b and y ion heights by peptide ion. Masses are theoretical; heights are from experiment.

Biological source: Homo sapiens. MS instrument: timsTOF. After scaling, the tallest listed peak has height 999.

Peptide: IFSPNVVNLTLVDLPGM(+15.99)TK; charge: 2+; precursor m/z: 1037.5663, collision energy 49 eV
261.160  837 b2
348.192  477 b3
452.217  630 y4
549.270  693 y5
559.287  342 b5
658.356  936 b6
662.354  666 y6
757.424  801 b7
777.381  999 y7
871.467  378 b8
876.450  729 y8
984.551  198 b9
989.534  81 y9
1085.599  81 b10
1090.581  711 y10
1203.665  396 y11
1317.708  441 y12
1416.777  522 y13

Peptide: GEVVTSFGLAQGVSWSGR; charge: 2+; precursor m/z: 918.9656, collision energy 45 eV
319.172  450 y3
385.208  999 b4
505.252  352 y4
573.288  410 b6
691.352  434 y6
748.374  573 y7
876.432  729 y8
890.462  254 b9
947.469  303 y9
1117.575  74 y11
1452.723  98 y14

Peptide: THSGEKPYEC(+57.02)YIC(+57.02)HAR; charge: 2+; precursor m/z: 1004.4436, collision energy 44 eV
239.114  571 b2
326.146  856 b3
512.210  845 b5
640.305  252 b6
819.393  505 y6
1108.466  571 y8
1368.582  999 y10

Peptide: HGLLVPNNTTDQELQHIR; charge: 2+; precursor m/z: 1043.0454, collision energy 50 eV
308.172  736 b3
421.256  916 b4
520.324  943 b5
731.420  999 b7
923.506  305 y7
946.510  708 b9
1565.767  555 y13

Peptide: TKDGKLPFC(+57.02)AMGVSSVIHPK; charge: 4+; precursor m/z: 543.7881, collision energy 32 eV
244.166  317 y2
345.177  372 b3
381.224  558 y3
494.309  269 y4
524.268  413 b9²⁺
530.293  710 b5
559.787  882 b10²⁺
563.308  999 y11²⁺
593.377  317 y5
643.377  620 b6
653.818  572 b12²⁺
680.409  407 y6
767.441  475 y7
790.384  503 b15²⁺
923.531  241 y9
1054.571  207 y10

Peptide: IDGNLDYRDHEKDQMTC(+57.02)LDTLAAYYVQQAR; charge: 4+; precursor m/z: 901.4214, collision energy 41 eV
374.215  568 y3
502.273  579 y4
601.342  420 y5
764.405  772 y6
927.468  670 y7
998.505  670 y8
1046.447  897 b17²⁺
1069.542  500 y9
1267.568  999 b21²⁺
1338.605  636 b23²⁺

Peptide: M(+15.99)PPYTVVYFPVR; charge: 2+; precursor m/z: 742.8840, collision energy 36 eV
245.095  612 b2
342.148  930 b3
371.240  999 y3
505.212  310 b4
518.309  405 y4
606.259  500 b5
681.372  172 y5
705.328  534 b6
780.440  474 y6
804.396  500 b7
879.509  775 y7
967.459  500 b8
980.556  629 y8
1114.528  362 b9
1143.620  293 y9
1240.672  921 y10
1337.725  431 y11

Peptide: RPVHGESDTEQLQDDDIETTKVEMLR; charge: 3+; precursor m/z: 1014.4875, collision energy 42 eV
490.288  520 b4
618.784  999 b11²⁺
647.354  887 y5
667.853  683 y11²⁺
675.326  958 b12²⁺
676.353  520 b6
739.355  938 b13²⁺
846.909  438 y14²⁺
876.497  102 y7
878.411  428 b8
977.545  907 y8
979.459  489 b9
1106.587  204 y9
1349.644  469 b12
1434.172  428 b25²⁺

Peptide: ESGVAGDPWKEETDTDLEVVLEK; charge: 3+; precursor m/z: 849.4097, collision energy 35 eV
373.172  87 b4
389.239  469 y3
488.308  476 y4
501.230  537 b6
578.767  469 b11²⁺
587.376  389 y5
616.257  463 b7
643.288  637 b12²⁺
693.812  490 b13²⁺
716.419  375 y6
751.326  483 b14²⁺
760.372  342 y13²⁺
829.503  369 y7
899.389  476 b9
917.459  335 y15²⁺
944.530  248 y8
965.986  402 y16²⁺
980.426  684 b18²⁺
1027.484  342 b10
1029.961  623 b19²⁺
1045.578  999 y9
1052.010  302 y18²⁺
1087.529  329 y19²⁺
1160.604  436 y10
1165.573  442 y21²⁺

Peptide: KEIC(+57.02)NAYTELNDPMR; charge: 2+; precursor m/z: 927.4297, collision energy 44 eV
371.229  121 b3
403.212  999 y3
518.239  541 y4
531.260  146 b4
716.340  146 b6
745.366  191 y6
874.409  458 y7
879.403  770 b7
975.456  134 y8
980.451  344 b8
1138.520  255 y9
1209.557  579 y10
1222.577  458 b10
1323.600  210 y11
1451.647  503 b12

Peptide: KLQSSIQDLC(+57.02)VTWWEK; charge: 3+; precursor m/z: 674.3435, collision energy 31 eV
370.245  313 b3
450.743  696 b8²⁺
462.235  222 y3
504.734  999 y7²⁺
657.393  575 b6
749.362  676 y5
848.430  434 y6
900.479  575 b8
1008.461  464 y7
1013.563  404 b9
1236.572  596 y9